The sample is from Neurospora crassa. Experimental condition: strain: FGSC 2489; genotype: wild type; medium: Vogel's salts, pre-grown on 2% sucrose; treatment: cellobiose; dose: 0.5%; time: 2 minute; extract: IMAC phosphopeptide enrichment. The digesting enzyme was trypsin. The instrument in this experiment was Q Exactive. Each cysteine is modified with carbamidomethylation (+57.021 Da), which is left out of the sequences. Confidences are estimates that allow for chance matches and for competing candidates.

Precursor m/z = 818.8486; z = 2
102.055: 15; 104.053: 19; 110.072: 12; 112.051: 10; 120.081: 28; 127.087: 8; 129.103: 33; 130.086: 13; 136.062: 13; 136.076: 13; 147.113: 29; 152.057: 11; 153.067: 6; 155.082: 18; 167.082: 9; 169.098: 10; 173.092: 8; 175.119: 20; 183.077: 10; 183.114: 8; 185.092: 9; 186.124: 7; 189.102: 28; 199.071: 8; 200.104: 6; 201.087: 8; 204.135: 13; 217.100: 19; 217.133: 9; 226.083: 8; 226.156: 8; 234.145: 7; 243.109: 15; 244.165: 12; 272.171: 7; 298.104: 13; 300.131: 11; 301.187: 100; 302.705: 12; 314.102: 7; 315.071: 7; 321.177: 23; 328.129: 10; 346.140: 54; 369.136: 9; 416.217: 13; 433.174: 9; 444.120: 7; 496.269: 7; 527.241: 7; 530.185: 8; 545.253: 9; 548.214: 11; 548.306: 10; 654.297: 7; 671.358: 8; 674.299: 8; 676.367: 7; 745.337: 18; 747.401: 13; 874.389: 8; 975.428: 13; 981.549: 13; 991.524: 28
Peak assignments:
102.055	Imm-E
120.081	Imm-F
129.103	y1-H2O
130.086	y1-NH3
147.113	y1
217.100	b2-H3PO4
234.145	y2
315.071	b2
321.177	y3
346.140	b3-H3PO4
433.174	b4-H3PO4
444.120	b3
496.269	y9++
548.306	y5
676.367	y6
747.401	y7
991.524	y9
Suggested sequence: S[Phospho]FESDPFAQNISSK
Probability correct: 0.98
PTMs: phosphorylation on S1 | Elemental formula: C68H102N17O28P | Mass error: +0.5 ppm | Bond coverage: 9 of 13 | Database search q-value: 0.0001 | Precursor neutral mass: 1635.683 Da